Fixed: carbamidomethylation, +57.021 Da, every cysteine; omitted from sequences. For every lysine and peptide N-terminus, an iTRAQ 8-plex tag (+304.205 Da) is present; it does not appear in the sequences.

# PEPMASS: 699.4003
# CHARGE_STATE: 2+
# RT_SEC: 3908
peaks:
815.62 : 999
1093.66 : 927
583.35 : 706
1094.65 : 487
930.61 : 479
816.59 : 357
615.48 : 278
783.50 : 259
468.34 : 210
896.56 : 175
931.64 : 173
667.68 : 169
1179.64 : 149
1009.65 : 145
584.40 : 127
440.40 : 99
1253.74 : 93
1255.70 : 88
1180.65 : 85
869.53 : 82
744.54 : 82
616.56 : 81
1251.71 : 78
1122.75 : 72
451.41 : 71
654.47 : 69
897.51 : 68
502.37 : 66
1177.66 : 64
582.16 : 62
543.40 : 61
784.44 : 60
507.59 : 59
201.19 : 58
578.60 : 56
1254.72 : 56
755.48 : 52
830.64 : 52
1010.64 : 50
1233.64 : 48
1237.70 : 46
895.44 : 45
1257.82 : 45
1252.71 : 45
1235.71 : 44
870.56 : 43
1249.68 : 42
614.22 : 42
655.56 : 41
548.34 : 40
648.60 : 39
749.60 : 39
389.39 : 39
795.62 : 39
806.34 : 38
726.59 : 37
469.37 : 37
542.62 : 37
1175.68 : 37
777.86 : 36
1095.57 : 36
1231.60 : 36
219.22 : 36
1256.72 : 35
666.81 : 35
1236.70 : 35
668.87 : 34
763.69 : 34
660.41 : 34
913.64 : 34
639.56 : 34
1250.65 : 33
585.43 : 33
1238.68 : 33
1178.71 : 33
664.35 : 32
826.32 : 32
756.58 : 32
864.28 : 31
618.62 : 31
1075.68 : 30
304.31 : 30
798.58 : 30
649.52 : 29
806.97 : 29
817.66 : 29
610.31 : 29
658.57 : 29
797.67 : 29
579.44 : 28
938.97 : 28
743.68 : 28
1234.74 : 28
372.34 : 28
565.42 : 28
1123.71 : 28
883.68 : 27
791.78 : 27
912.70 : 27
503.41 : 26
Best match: YDAEILLTR
Est. probability: 0.99
Formula: C56[13C]7H104N15[15N]O19
Matched intensity: 52%
Protein match: Chloride channel CLIC-like protein 1 (Clcc1, Q9WU61)
Fragment matches: 389.39 (y(3)+) | 502.37 (y(4)+) | 615.48 (y(5)+) | 744.54 (y(6)+) | 815.62 (y(7)+) | 930.61 (y(8)+) | 468.34 (b(1)+) | 583.35 (b(2)+) | 654.47 (b(3)+) | 783.50 (b(4)+) | 896.56 (b(5)+) | 1009.65 (b(6)+) | 1122.75 (b(7)+) | 372.34 (y(3)-NH3+) | 726.59 (y(6)-H2O+) | 797.67 (y(7)-H2O+) | 798.58 (y(7)-NH3+) | 565.42 (b(2)-H2O+) | 440.40 (a(1)+) | 755.48 (a(4)+) | 469.37 (b(1)+ M+1) | 503.41 (y(4)+ M+1) | 584.40 (b(2)+ M+1) | 616.56 (y(5)+ M+1) | 784.44 (b(4)+ M+1) | 816.59 (y(7)+ M+1) | 897.51 (b(5)+ M+1) | 931.64 (y(8)+ M+1) | 1010.64 (b(6)+ M+1) | 1123.71 (b(7)+ M+1)

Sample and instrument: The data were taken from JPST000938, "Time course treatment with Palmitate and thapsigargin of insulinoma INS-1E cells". Sample origin: Rattus rattus. Sample conditions: material: INS-1E insulinoma cells; strain: INS-1E. Proteins were proteolysed with trypsin. How were the spectra acquired? On LTQ Orbitrap Velos, using CID. Fragment m/z values are accurate only to about 0.5.